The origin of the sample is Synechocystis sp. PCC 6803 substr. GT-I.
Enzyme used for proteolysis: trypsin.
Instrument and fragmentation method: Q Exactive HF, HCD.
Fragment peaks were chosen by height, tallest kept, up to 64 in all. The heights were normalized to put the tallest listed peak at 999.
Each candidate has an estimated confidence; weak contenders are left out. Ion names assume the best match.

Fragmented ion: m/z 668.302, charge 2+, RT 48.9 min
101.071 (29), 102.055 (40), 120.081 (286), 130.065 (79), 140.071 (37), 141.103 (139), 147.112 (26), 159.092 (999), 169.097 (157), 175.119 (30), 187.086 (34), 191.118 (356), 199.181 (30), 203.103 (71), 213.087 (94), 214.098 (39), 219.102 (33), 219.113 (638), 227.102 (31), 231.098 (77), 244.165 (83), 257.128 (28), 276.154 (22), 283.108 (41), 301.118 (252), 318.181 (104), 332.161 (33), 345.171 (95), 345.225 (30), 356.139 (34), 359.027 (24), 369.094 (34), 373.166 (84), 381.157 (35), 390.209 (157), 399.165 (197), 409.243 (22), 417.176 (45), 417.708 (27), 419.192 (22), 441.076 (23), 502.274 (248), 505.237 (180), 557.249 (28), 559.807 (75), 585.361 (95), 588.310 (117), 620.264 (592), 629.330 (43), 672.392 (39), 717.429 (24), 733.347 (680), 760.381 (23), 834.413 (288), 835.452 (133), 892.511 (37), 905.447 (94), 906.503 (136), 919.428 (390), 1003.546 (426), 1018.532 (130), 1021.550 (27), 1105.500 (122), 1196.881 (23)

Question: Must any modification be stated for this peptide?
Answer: Affirmative: deamidation on N6.

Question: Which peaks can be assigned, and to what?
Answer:
- 101.07: imm Q
- 102.06: a1
- 159.09: imm W
- 175.12: y1
- 203.10: a2
- 213.09: b2-H2O
- 231.10: b2
- 345.17: internal WW-CO
- 373.17: internal WW
- 390.21: y3
- 399.17: b3-H2O
- 417.18: b3
- 505.24: y4
- 620.26: y5
- 733.35: y6
- 919.43: y7
- 1105.50: y8

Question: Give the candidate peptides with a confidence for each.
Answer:
1. ETWWLN[Deamidated]DQSR (almost certain, 99%)

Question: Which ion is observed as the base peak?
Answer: You are looking at imm W at m/z 159.092, which corresponds to the immonium ion of tryptophan.

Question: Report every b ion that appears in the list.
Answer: b2 and b3.